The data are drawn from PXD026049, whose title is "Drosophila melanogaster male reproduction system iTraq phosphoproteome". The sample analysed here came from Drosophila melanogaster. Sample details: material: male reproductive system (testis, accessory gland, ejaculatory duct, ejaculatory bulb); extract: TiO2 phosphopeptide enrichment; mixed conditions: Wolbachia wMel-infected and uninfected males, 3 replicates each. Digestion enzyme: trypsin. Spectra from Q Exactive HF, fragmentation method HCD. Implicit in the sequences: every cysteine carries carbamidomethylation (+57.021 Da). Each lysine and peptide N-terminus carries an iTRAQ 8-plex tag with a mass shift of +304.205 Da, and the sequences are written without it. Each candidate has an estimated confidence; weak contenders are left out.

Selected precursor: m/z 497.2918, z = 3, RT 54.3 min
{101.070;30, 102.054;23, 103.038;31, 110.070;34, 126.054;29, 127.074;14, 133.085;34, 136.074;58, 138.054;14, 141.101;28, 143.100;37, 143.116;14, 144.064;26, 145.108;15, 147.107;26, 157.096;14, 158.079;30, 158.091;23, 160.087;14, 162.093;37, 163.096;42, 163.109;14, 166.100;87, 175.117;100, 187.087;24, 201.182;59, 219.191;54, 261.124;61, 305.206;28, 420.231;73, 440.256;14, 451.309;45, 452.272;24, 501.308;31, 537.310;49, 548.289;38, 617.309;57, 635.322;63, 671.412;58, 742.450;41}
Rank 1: DAGSIAGLNVLR
Match probability: 99%
Also possible: n/a
PTMs: only the fixed ones | Theoretical neutral mass: 1488.8567 Da | Explained intensity: 34% | Bonds covered: 7 of 11 | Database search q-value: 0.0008 | Source protein: Heat shock 70 kDa protein cognate 2 (Hsc70-2, P11146) | Protein positions: 160-171 | Measured neutral mass: 1488.854 Da | Order not fixed by the main ion series: A2-G3, G7-L8, N9-L11
Peaks accounted for: 175.117 [y1]; 420.231 [b1]; 635.322 [b4]; 671.412 [y6]; 617.309 [b4-H2O]; 742.450 [y7]; 548.289 [b3]; 501.308 [y4]; 305.206 [tag ion]; 158.091 [y1-NH3]